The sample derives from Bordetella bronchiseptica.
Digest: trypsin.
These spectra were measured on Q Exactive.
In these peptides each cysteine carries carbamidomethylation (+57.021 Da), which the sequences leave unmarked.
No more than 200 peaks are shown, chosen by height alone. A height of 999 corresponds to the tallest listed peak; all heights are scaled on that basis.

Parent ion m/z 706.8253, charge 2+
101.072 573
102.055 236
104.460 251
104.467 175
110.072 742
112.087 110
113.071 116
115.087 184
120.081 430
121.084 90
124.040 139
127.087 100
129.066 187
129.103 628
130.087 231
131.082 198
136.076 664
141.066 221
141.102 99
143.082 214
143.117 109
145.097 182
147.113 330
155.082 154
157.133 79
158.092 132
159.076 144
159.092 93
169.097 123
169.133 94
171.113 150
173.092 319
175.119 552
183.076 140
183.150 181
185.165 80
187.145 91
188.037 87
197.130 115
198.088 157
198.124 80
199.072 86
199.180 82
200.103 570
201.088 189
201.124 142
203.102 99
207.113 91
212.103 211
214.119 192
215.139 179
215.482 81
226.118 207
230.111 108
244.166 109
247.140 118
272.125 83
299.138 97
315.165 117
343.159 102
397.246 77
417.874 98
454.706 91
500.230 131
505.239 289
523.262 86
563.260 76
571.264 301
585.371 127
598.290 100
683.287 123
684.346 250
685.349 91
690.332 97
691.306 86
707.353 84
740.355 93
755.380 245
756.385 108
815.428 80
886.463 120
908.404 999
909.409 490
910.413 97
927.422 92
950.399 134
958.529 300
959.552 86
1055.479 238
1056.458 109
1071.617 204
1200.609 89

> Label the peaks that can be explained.
175.119 y1, 523.262 y5, 683.287 y6, 908.404 y8, 454.706 y8++, 1055.479 y9, 159.076 b2, 230.111 b3, 505.239 b5, 158.092 y1-NH3, 141.066 b2-H2O, 212.103 b3-H2O, 131.082 a2, 101.072 Imm-Q, 112.087 Imm-R-NH3, 120.081 Imm-F, 121.084 Imm-F M+1, 909.409 y8 M+1, 910.413 y8 M+2

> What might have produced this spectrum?
GTAQFPQCGFSGR (very high)

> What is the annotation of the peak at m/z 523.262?
At m/z 523.262 the ion is y5, which denotes the last 5 residues (GFSGR), charge 1+.

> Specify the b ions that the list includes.
b2, b3 and b5.